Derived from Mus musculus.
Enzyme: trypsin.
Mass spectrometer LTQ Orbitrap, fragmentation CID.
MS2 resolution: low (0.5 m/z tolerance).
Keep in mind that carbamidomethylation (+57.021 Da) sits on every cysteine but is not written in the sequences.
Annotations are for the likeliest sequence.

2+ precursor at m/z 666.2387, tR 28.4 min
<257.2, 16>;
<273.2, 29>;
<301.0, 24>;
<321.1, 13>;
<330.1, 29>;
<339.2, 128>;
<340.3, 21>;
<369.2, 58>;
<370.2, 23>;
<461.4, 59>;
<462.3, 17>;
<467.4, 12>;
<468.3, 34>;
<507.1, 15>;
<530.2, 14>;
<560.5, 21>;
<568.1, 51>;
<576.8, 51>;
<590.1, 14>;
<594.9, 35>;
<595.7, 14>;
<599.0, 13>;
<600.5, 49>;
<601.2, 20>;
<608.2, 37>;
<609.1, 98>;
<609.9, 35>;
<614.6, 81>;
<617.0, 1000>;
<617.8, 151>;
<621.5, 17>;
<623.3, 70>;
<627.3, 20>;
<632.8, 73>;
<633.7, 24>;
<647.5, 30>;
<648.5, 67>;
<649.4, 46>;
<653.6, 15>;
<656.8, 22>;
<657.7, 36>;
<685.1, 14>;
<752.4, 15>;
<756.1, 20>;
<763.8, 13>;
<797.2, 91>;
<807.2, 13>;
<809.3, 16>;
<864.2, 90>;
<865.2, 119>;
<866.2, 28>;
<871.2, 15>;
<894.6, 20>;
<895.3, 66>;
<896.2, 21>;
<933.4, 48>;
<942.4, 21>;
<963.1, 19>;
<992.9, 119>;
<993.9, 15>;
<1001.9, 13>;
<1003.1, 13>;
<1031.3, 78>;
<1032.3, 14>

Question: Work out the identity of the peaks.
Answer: 461.4 is y4, 864.2 is y8, 1031.3 is y9, 609.1 is y10^2+, 301.0 is b2, 933.4 is y9-98, 273.2 is a2, 617.0 is precursor-98^2+, 462.3 is y4 M+1, 1032.3 is y9 M+1

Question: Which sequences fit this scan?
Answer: NWS(+79.97)GCGEGEQK (0.99)

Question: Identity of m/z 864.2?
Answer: The signal at m/z 864.2 is annotated y8: the last 8 residues (GCGEGEQK), charge 1+.

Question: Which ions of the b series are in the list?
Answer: b2.

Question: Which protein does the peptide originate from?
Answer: Telomerase-binding protein EST1A (Smg6, P61406), residues 329 to 339.

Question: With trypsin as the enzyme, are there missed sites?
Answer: Zero missed sites.